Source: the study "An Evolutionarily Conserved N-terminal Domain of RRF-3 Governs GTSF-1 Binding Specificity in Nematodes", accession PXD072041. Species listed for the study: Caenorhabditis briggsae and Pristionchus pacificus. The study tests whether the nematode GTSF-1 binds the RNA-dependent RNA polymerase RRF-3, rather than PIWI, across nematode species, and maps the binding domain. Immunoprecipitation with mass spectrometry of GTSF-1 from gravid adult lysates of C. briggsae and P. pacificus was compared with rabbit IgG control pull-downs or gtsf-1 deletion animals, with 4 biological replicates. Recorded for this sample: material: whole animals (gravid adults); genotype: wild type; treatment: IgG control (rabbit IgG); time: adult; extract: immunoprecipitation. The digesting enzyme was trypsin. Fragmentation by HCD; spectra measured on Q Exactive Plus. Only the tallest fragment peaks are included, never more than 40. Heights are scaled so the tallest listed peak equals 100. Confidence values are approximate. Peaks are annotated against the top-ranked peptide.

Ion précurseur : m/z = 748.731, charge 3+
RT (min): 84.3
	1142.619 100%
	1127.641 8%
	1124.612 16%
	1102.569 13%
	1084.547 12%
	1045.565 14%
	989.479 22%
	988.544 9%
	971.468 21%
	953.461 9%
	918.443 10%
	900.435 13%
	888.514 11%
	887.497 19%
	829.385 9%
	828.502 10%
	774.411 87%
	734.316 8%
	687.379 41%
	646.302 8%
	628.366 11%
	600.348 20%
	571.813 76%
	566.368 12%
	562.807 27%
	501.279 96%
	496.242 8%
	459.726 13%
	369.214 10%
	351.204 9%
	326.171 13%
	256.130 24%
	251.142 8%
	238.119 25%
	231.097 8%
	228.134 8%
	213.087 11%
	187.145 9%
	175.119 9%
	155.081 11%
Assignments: 155.081 is int(PG), 175.119 is y1, 213.087 is b2-H2O, 231.097 is b2, 238.119 is int(PGT-H2O), 251.142 is y5^2, 256.130 is int(PGT), 326.171 is b3-H2O, 369.214 is int(LPGT), 501.279 is y5, 562.807 is y12-H2O^2, 571.813 is y12^2, 600.348 is y6, 687.379 is y7, 734.316 is b7, 774.411 is y8, 887.497 is y9, 900.435 is b9-H2O, 918.443 is b9, 971.468 is b10-H2O, 988.544 is y10, 989.479 is b10, 1045.565 is y11, 1084.547 is b11-H2O, 1102.569 is b11, 1124.612 is y12-H2O, 1142.619 is y12
Ranking:
* ETISTSDIAALPGTLSSVPASAR (99%)
Modifications: none; Calculated mass: 2243.1645 Da; Matched intensity: 85%; Cleavages seen: 13 of 22; Protein: Staphylococcal nuclease domain-containing protein 1 (WBGene00092442, A0A2A6B5U6); Location: 1296-1318; Measured neutral mass: 2243.171 Da; Order not shown by the fragments: E1-T2, I3-D7, I8-A9, P19-A22